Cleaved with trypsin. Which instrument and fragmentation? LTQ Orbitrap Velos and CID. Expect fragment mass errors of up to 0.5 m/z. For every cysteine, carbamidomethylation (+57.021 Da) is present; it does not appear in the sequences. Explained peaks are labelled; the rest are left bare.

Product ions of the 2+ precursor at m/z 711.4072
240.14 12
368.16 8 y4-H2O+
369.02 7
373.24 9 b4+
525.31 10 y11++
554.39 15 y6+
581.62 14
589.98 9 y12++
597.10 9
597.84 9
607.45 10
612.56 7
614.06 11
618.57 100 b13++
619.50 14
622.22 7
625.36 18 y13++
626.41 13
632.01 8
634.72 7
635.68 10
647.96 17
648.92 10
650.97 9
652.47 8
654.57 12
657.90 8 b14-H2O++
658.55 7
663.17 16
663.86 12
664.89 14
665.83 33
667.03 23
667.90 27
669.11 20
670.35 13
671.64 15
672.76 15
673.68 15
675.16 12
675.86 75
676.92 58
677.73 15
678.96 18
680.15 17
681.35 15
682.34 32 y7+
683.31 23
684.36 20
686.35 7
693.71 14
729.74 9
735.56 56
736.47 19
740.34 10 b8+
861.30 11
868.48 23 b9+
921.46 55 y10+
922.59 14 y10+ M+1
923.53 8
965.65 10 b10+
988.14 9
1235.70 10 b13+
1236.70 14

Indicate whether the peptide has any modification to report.
None to report.

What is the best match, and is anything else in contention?
TAAEKPAAKPAAKPA - 98%

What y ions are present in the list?
y6, y7, y10, y11, y12 and y13.

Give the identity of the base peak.
The ion b13++ accounts for m/z 618.57: the first 13 residues (TAAEKPAAKPAAK), charge 2+.